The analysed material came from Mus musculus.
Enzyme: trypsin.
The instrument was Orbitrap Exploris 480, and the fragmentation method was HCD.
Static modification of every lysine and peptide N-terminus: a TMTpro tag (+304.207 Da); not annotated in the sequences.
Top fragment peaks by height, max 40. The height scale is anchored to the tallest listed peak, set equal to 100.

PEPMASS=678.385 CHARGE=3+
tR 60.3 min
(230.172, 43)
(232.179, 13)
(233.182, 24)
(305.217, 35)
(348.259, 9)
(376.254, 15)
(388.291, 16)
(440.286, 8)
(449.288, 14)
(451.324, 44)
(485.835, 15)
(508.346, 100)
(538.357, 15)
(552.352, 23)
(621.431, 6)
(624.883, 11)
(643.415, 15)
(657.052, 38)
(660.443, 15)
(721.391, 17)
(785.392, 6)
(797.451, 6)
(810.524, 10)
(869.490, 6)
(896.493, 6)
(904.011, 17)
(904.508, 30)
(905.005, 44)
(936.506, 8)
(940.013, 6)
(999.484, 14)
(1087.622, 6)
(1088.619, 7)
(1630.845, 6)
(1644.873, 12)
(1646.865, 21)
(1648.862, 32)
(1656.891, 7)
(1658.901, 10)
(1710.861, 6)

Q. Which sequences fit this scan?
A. AM(+15.99)FDYDKSK
Confidence in the match: 99%

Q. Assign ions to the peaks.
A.
- y1, 451.324
- y2, 538.357
- y3^2, 485.835
- y5^2, 624.883
- b1, 376.254
- b4, 785.392
- b4-64, 721.391
- b6-64, 999.484
- a1, 348.259
- parent-64^3, 657.052
- whole tag, 305.217

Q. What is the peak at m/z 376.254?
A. Ion b1 is the peak at m/z 376.254: the first residue (A), charge 1+.

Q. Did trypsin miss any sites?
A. n = 1; after K7.

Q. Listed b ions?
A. b1 and b4.

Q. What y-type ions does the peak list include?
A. y1, y2, y3 and y5.